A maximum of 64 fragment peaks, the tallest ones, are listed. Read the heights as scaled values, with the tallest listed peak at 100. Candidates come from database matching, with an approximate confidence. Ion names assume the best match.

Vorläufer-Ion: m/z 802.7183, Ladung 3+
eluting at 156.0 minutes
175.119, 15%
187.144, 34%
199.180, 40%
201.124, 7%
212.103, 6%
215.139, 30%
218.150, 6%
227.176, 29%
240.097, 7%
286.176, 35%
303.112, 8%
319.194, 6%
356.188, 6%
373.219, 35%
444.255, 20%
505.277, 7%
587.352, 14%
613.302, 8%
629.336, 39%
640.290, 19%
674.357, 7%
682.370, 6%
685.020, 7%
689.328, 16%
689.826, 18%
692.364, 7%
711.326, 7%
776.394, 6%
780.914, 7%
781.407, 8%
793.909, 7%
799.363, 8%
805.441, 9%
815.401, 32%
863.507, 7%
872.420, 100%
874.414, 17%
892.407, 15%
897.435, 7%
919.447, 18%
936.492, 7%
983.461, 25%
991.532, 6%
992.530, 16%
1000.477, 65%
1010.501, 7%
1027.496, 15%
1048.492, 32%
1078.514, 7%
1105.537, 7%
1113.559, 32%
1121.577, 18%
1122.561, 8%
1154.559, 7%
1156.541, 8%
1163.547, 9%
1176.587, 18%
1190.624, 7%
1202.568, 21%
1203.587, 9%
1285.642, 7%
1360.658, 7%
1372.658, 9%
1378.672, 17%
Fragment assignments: y1 at 175.119 | y3 at 373.219 | y4 at 444.255 | y6 at 629.336 | y8 at 815.401 | y9 at 872.420 | y10 at 1000.477 | y11 at 1113.559 | b7 at 892.407 | y3-17 at 356.188 | y10-17 at 983.461 | b5-18 at 640.290 | b6-18 at 711.326 | internal-MGN at 303.112
Matches:
#1 (carb)-EEVKEAYMGNVLQGGEGQAPTR (strong)
Modified residues: carbamylation on the N-terminus | Monoisotopic mass: 2405.1281 Da | Error: +2.0 ppm | Explained intensity: 40%

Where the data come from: The sample was prepared from Homo sapiens. The sample: strain: LoVo. The peptides come from proteins digested with trypsin. For these spectra the fragmentation method was HCD.